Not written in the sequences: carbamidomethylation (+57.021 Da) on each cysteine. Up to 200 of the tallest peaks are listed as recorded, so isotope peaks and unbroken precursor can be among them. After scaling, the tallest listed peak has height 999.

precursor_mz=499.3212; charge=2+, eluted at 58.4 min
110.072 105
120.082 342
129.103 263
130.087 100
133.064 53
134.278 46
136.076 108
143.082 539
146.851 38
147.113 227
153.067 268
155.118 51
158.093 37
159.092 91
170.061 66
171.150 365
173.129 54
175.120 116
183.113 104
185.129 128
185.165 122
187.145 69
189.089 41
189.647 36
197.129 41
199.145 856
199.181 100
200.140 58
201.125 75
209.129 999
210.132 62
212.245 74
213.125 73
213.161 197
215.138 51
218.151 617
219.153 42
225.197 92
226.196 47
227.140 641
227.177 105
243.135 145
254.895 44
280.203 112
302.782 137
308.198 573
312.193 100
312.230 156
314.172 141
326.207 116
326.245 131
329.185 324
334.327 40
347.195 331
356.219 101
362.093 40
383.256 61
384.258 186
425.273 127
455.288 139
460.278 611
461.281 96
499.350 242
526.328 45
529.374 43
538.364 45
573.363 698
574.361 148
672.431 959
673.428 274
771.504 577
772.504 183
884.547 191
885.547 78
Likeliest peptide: LLTPLEIAK (confidence 0.80) / LLTPLIEAK (confidence 0.20)
Precursor neutral mass: 996.628 Da
Matched peaks (best match): [(147.113, "y1"), (218.151, "y2"), (460.278, "y4"), (573.363, "y5"), (884.547, "y8"), (227.177, "b2"), (425.273, "b4"), (538.364, "b5"), (129.103, "y1-H2O"), (130.087, "y1-NH3"), (200.140, "y2-H2O"), (201.125, "y2-NH3"), (199.181, "a2"), (312.193, "int(LTP)"), (314.172, "int(EIA)"), (356.219, "int(LEI)"), (219.153, "y2 isotope"), (461.281, "y4 isotope"), (574.361, "y5 isotope"), (885.547, "y8 isotope")]

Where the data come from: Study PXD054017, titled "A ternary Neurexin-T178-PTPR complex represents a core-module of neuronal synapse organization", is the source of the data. The study covers Mus musculus and Rattus norvegicus. Digestion: trypsin. How were the ions fragmented? By HCD.